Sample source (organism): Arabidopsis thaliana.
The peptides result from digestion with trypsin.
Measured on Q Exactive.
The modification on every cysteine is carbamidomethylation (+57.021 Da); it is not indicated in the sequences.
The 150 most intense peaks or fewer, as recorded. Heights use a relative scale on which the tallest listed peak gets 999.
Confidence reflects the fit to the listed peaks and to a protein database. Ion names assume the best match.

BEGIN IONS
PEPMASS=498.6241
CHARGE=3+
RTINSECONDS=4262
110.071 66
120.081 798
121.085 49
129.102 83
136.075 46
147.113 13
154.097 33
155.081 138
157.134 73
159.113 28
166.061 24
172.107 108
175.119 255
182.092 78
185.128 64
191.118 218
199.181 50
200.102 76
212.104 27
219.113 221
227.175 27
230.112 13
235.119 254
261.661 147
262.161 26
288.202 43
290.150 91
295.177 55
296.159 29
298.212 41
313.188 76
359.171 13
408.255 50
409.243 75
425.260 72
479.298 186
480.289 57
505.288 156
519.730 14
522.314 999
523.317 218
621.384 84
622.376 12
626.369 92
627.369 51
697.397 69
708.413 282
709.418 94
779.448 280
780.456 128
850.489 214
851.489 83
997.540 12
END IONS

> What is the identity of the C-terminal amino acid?
Arginine (R)

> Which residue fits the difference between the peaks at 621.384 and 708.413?
The two peaks differ by 87.029; this matches serine (S), residue mass 87.032.

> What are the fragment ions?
[(175.119, "y1"), (288.202, "y2"), (425.260, "y3"), (522.314, "y4"), (261.661, "y4++"), (621.384, "y5"), (708.413, "y6"), (779.448, "y7"), (850.489, "y8"), (200.102, "b2"), (313.188, "b3"), (505.288, "y4-NH3"), (182.092, "b2-H2O"), (295.177, "b3-H2O"), (296.159, "b3-NH3"), (408.255, "b4-H2O"), (409.243, "b4-NH3"), (479.298, "b5-H2O"), (626.369, "b6-H2O"), (697.397, "b7-H2O"), (172.107, "a2"), (157.134, "int(AL-CO)"), (185.128, "int(AL)"), (191.118, "int(AF-CO)"), (199.181, "int(LL-CO)"), (212.104, "int(AAS-H2O)"), (219.113, "int(AF)"), (227.175, "int(LL)"), (230.112, "int(AAS)"), (235.119, "int(PH)"), (290.150, "int(AFA)"), (298.212, "int(ALL)"), (110.071, "immonium H"), (120.081, "immonium F"), (121.085, "immonium F isotope"), (262.161, "y4++ isotope"), (523.317, "y4 isotope"), (627.369, "b6-H2O isotope"), (709.418, "y6 isotope"), (780.456, "y7 isotope"), (851.489, "y8 isotope")]

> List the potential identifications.
QALLAFAASVPHLR (very high)

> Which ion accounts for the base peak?
m/z 522.314 = y4; the last 4 residues (PHLR), charge 1+.

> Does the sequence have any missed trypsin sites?
None.